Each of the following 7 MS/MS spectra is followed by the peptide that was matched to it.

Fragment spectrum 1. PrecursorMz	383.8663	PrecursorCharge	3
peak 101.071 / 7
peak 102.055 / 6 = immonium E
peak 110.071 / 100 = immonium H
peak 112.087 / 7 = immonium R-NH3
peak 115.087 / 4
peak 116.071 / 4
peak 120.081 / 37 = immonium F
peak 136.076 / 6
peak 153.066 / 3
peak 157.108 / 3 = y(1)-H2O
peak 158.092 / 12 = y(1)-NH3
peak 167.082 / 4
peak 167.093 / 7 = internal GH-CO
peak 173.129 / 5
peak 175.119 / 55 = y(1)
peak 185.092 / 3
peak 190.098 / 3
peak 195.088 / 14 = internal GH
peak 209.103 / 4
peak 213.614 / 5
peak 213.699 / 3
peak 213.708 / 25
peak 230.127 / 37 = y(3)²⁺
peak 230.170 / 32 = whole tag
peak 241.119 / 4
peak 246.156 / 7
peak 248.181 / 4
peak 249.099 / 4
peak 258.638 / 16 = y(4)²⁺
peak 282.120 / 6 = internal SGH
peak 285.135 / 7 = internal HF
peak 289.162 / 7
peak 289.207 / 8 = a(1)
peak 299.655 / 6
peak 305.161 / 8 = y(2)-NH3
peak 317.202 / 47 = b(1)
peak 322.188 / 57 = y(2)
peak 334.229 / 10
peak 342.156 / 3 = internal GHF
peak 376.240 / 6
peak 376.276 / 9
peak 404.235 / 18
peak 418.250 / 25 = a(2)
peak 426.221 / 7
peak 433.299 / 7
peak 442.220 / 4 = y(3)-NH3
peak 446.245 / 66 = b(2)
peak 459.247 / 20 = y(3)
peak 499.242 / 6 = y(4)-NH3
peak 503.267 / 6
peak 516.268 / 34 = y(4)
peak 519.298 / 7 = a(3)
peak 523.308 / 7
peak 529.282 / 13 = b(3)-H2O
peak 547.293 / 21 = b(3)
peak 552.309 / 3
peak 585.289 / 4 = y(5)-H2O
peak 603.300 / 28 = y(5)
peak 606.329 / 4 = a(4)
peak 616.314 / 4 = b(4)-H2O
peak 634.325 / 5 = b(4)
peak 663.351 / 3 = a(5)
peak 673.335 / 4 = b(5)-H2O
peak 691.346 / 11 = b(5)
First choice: [TMT6plex]-SETSGHFR (prob. 0.99)
Protein: Annexin A10 (ANXA10, Q9UJ72) | Measured neutral mass: 1148.577 Da

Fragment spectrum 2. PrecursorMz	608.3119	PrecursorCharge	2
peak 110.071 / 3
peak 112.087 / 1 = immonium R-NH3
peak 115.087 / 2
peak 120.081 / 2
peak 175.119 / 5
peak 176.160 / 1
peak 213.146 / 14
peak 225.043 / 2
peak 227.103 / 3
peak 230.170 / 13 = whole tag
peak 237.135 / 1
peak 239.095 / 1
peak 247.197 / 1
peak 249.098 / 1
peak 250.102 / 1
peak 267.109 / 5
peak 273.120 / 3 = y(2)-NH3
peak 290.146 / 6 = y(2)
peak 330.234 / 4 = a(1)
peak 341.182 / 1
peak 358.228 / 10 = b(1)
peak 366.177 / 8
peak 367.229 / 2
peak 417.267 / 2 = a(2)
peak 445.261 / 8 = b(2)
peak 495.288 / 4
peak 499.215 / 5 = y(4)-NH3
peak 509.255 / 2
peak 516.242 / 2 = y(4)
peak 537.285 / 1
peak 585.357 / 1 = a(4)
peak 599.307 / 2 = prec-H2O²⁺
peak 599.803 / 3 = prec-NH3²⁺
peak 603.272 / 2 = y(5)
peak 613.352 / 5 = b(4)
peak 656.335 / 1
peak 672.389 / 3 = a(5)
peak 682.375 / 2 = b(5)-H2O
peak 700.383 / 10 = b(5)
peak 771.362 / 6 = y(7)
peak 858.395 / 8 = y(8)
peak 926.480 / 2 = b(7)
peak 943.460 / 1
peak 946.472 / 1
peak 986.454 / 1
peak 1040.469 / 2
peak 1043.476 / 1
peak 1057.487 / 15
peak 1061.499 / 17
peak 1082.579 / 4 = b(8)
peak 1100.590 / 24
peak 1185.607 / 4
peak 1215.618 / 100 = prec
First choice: [TMT6plex]-QSPASPERD (prob. 0.99)
Protein: Keratin, type I cytoskeletal 13 (KRT13, P13646) | Measured neutral mass: 1214.609 Da

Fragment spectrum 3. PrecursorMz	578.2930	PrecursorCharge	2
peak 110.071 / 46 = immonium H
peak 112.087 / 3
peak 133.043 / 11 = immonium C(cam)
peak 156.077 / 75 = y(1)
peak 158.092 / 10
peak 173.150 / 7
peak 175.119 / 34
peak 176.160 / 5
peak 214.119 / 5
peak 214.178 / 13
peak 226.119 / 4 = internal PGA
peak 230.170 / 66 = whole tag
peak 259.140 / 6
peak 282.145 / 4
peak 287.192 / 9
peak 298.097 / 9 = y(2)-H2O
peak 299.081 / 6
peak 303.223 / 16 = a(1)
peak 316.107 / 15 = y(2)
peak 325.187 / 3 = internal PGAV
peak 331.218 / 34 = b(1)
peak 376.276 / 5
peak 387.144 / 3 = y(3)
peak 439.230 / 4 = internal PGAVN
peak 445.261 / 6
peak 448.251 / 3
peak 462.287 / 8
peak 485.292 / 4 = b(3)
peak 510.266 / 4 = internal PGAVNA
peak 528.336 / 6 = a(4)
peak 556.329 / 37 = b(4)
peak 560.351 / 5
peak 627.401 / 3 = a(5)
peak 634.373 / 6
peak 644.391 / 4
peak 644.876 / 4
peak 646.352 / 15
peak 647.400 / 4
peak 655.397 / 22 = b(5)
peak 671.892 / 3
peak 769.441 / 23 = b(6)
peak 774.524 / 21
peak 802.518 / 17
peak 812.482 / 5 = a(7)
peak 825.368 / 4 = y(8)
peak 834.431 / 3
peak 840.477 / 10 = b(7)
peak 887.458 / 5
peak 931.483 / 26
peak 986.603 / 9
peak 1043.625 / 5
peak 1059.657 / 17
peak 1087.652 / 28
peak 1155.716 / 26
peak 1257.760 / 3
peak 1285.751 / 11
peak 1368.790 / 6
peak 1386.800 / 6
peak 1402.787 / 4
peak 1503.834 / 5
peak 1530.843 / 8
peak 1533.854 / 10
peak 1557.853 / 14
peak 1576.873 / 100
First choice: [TMT6plex]-TPGAVNAC[Carbamidomethyl]H (prob. 0.99)
Protein: Lysozyme C (LYZ, P61626) | Measured neutral mass: 1154.571 Da

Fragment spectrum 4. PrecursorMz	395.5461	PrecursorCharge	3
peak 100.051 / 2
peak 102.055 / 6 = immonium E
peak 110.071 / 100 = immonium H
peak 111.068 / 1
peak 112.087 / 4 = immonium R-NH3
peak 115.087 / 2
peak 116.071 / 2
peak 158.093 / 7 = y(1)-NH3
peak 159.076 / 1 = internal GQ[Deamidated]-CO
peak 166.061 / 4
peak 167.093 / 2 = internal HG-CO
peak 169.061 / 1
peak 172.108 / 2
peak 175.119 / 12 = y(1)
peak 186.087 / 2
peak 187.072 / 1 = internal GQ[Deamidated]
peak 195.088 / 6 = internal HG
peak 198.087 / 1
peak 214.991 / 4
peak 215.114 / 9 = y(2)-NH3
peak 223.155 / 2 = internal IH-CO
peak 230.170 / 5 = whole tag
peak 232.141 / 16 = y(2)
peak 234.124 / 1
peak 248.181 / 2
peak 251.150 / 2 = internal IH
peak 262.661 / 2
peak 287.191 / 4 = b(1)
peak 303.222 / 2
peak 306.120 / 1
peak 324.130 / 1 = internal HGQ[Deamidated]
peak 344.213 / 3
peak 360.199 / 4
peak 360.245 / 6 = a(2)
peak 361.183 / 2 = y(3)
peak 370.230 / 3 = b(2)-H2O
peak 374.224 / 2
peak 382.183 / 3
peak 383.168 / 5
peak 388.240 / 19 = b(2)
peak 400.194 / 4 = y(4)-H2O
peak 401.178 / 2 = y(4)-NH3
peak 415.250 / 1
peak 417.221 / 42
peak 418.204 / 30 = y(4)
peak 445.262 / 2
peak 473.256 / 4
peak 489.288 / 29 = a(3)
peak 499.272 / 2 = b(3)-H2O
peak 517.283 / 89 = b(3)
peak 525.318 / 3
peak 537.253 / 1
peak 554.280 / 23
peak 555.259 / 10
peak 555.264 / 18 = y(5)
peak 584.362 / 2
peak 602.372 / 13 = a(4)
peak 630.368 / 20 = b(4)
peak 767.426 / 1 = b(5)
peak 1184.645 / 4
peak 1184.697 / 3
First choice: [TMT6plex]-GTEIHGQ[Deamidated]GR (prob. 0.98)
Protein: Cornulin (CRNN, Q9UBG3) | Measured neutral mass: 1183.616 Da

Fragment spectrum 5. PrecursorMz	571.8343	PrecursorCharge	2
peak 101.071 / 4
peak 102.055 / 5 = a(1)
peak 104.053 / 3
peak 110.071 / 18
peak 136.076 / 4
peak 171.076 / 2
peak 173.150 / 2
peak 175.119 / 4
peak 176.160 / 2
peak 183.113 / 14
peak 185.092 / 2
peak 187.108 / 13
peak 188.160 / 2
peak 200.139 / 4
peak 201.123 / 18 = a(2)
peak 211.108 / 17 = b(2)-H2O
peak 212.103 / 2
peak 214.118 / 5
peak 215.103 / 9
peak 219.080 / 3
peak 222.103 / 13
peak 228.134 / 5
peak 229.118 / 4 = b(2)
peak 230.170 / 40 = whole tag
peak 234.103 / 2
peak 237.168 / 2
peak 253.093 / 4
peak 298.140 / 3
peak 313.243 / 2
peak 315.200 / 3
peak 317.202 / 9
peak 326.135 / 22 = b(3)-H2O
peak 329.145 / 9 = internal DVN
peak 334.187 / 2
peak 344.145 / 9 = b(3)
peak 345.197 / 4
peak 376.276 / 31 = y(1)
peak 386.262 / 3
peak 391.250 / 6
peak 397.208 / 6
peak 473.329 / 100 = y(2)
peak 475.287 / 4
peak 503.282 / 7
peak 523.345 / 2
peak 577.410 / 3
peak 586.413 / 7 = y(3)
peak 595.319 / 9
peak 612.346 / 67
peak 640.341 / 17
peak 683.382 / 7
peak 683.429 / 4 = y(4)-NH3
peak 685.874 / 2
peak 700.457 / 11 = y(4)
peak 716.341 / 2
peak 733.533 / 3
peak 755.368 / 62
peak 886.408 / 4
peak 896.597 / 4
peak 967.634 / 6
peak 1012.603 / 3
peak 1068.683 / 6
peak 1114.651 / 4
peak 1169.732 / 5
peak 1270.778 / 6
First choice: EVDVNLPK[TMT6plex] (prob. 0.99)
Protein: Neuroblast differentiation-associated protein AHNAK (AHNAK, Q09666) | Measured neutral mass: 1141.654 Da

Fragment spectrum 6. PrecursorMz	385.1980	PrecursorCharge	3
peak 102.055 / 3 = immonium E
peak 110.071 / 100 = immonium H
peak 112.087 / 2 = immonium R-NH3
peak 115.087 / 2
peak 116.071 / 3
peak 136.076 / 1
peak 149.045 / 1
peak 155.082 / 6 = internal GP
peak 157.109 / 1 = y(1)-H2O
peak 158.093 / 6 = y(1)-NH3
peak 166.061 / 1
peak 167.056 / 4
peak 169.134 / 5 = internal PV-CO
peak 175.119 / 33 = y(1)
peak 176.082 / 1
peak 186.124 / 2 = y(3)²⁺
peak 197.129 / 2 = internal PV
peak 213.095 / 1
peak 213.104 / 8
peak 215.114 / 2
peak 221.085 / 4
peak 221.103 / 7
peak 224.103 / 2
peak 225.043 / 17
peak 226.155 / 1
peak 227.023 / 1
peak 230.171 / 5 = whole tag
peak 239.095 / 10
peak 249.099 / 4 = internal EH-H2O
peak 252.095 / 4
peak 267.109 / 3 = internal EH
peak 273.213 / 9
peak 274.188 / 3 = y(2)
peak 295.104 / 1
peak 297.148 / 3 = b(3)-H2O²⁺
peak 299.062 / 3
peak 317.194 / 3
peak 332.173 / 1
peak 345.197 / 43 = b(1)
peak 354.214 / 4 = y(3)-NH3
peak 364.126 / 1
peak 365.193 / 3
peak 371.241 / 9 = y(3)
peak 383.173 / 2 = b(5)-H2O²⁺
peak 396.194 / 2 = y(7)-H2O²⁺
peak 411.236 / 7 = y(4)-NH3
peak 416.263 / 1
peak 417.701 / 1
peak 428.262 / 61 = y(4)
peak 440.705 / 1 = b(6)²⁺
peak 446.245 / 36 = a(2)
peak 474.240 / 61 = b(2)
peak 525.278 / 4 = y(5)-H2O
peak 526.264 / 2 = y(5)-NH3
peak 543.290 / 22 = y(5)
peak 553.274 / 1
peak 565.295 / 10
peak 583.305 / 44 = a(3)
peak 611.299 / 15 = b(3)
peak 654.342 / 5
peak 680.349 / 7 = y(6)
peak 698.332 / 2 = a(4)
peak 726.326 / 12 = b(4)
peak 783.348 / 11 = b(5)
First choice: [TMT6plex]-DEHDGPVR (prob. 0.99)
Protein: Coatomer subunit alpha (COPA, P53621) | Measured neutral mass: 1152.572 Da

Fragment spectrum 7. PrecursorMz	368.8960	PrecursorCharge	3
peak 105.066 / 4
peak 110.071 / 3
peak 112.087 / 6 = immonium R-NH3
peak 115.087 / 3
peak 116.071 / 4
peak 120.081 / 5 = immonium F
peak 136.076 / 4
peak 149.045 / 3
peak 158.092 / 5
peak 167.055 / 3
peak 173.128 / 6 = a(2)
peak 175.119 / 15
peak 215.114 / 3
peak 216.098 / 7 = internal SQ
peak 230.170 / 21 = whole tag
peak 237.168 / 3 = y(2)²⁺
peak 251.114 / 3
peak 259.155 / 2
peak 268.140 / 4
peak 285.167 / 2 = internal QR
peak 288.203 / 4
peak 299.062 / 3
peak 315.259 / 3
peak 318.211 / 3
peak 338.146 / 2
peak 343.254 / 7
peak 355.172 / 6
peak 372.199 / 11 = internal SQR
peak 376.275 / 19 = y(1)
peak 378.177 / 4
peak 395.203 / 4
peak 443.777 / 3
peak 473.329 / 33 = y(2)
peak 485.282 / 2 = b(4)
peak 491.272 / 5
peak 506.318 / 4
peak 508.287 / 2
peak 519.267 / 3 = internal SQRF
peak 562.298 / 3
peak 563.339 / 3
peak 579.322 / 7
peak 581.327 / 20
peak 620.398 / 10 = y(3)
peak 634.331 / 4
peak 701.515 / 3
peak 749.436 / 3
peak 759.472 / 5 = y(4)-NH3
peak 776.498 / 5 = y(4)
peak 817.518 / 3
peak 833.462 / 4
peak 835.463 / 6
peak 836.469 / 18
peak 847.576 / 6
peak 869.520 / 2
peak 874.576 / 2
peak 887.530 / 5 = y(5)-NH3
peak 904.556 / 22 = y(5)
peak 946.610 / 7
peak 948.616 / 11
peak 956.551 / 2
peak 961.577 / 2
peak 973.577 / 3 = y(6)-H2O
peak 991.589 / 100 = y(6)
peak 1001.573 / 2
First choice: LSQRFPK[TMT6plex] (prob. 0.99)
Protein: Albumin (ALB, P02768) | Measured neutral mass: 1103.666 Da

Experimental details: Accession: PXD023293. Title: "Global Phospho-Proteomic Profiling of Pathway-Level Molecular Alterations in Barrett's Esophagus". Sampled organism(s): Homo sapiens. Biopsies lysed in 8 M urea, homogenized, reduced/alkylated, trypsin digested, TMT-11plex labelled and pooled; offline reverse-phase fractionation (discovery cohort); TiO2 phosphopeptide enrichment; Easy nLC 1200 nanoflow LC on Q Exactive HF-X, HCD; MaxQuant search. Proteins were digested with trypsin. Acquisition was done on Q Exactive HF-X. Where isotope peaks gave a fragment's charge, it was converted to its singly charged m/z.